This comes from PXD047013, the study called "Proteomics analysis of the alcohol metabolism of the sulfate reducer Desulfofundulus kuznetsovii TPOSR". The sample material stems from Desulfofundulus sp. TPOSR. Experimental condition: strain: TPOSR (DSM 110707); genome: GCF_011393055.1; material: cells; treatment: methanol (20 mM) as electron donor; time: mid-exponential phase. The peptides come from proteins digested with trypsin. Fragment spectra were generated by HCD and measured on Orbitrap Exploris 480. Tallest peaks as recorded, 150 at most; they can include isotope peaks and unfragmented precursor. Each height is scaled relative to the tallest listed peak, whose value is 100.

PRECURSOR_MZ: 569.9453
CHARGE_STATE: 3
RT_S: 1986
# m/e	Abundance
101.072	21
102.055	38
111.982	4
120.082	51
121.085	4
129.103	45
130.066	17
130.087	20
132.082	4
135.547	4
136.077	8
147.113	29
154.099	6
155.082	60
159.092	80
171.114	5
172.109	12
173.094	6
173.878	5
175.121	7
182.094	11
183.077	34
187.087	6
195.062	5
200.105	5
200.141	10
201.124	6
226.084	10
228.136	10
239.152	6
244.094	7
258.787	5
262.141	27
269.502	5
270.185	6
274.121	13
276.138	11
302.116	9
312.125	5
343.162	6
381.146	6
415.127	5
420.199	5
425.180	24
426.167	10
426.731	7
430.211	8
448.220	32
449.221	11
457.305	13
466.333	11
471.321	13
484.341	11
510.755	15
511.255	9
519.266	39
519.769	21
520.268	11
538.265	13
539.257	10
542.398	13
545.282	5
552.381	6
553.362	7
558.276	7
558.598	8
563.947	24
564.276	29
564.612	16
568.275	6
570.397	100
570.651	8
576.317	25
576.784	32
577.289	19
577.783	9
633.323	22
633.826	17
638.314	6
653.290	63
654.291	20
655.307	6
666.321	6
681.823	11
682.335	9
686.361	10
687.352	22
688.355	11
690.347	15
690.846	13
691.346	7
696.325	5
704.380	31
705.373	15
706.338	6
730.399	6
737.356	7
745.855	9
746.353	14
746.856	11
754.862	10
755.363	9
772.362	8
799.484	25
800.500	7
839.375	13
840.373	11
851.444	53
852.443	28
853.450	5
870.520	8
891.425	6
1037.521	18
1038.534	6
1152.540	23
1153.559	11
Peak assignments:
mz,ion
147.113,y1
262.141,y2
448.220,y3
576.317,y4
704.380,y5
851.444,y6
1037.521,y7
519.266,y7++
1152.540,y8
576.784,y8++
633.323,y9++
690.347,y10++
754.862,y11++
200.105,b2
129.103,y1-H2O
130.087,y1-NH3
430.211,y3-H2O
686.361,y5-H2O
687.352,y5-NH3
510.755,y7-NH3++
568.275,y8-NH3++
681.823,y10-NH3++
745.855,y11-H2O++
746.353,y11-NH3++
182.094,b2-H2O
183.077,b2-NH3
312.125,b3-NH3
425.180,b4-H2O
426.167,b4-NH3
538.265,b5-H2O
539.257,b5-NH3
653.290,b6-H2O
839.375,b7-H2O
772.362,b12-H2O++
101.072,a1
172.109,a2
563.947,prec-H2O+++
564.276,prec-NH3+++
200.141,internal NL-CO
226.084,internal EN-H2O
228.136,internal NL
244.094,internal EN
274.121,internal DW-CO
276.138,internal FQ
302.116,internal DW
343.162,internal NLD
102.055,imm E
120.082,imm F
159.092,imm W
121.085,imm F M+1
449.221,y3 M+1
511.255,y7-NH3++ M+1
519.769,y7++ M+1
520.268,y7++ M+2
564.612,prec-NH3+++ M+1
577.289,y8++ M+1
633.826,y9++ M+1
654.291,b6-H2O M+1
688.355,y5-NH3 M+1
690.846,y10++ M+1
691.346,y10++ M+2
746.856,y11-NH3++ M+1
755.363,y11++ M+1
840.373,b7-H2O M+1
852.443,y6 M+1
853.450,y6 M+2
Peptide: QAENLDWFQKWDK 99%
Theoretical neutral mass: 1706.8053 Da
Matched intensity: 71%
Backbone bonds with an ion: 11 of 12
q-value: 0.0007